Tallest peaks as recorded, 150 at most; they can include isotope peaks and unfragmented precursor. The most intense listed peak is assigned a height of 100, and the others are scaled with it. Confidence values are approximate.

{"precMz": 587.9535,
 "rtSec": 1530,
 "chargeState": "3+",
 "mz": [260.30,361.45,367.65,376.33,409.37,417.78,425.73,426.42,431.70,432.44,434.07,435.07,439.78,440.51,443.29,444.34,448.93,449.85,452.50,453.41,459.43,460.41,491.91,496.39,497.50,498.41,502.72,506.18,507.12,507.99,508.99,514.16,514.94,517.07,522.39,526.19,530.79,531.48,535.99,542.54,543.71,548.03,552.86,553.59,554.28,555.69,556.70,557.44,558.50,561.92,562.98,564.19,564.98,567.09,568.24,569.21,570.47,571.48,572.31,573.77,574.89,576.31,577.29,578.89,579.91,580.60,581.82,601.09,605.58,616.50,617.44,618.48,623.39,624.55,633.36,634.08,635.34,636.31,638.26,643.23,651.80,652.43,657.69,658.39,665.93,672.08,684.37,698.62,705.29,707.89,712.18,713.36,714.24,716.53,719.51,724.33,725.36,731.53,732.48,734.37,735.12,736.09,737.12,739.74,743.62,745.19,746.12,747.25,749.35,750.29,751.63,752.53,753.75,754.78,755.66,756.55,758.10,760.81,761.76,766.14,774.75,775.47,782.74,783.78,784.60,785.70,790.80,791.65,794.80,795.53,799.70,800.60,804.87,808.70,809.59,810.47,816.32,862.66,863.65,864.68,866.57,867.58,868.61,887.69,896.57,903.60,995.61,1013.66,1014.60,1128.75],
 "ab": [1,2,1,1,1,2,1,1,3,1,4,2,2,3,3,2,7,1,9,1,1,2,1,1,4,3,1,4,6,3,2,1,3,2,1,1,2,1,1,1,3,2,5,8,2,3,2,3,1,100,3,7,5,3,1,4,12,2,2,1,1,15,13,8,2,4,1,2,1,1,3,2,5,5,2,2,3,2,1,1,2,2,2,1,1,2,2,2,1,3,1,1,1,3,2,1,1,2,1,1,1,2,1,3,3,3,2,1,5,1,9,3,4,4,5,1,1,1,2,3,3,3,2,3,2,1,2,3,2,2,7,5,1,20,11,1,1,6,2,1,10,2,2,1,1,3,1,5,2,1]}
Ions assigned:
808.70: b(14)²⁺
570.47: b(10)²⁺
866.57: y(7)
751.63: y(6)
623.39: y(5)
749.35: b(7)
1013.66: y(8)
635.34: b(6)
752.53: y(6) 13C
460.41: y(4)
867.58: y(7) 13C
1014.60: y(8) 13C
750.29: b(7) 13C
Leading candidate: EHTPGINFDQYEAIK
Estimated confidence: high
Modified residues: none
Chemical formula: C79H116N20O26
Error: +1.0 ppm
Matched intensity: 15%
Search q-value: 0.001
Taxon: Leishmania infantum
Residues the ladder does not order: E1-I6, E12-I14

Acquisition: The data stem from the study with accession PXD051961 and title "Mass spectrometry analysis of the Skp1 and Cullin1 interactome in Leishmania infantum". Taxon: Leishmania infantum. Experimental condition: material: promastigote cells; genotype: parental Cas9 T7 (untagged control); treatment: anti-myc pull-down, no bait (control); extract: anti-myc immunoprecipitate, on-bead tryptic digest. The protein sample was treated with trypsin for digestion. Fragmentation by CID; spectra measured on LTQ Orbitrap Velos. The fragment scans are low resolution (about ±0.5 m/z).